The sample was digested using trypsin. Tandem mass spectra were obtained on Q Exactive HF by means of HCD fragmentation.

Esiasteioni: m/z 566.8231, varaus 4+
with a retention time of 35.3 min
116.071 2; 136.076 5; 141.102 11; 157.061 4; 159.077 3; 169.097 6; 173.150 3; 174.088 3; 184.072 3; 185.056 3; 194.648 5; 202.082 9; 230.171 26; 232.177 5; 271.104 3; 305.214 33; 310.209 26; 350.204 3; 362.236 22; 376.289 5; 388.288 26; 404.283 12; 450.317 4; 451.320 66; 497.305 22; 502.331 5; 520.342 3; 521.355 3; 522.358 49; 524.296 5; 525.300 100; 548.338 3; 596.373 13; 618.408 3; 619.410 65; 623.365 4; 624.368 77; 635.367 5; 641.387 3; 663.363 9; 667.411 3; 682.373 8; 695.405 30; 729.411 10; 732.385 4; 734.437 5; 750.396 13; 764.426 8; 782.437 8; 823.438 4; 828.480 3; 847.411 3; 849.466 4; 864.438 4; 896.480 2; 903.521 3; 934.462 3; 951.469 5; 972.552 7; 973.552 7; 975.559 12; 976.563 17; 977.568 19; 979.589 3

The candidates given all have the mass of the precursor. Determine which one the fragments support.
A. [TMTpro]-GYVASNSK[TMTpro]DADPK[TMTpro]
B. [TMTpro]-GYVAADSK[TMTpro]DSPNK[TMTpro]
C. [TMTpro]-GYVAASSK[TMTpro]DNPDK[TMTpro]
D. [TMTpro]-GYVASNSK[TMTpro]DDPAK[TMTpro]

D. Count of matched b and y ions: 10 for A, 5 for B, 5 for C and 14 for D.

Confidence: 0.99
Annotation: 136.076 Y immonium, 141.102 int(PA-CO), 159.077 int(AS), 169.097 int(PA), 174.088 int(SN-CO), 184.072 int(SN-H2O), 202.082 int(SN), 305.214 whole tag, 310.209 y3++, 362.236 b1, 451.320 y1, 497.305 a2, 502.331 int(SK[TMTpro]-H2O), 520.342 int(SK[TMTpro]), 522.358 y2, 525.300 b2, 548.338 int(K[TMTpro]D), 596.373 a3, 619.410 y3, 624.368 b3, 635.367 int(SK[TMTpro]D), 641.387 y6++, 663.363 int(K[TMTpro]DD), 667.411 a4, 695.405 b4, 734.437 y4, 750.396 int(SK[TMTpro]DD), 764.426 b5-H2O, 782.437 b5, 823.438 b10++, 849.466 y5, 896.480 b6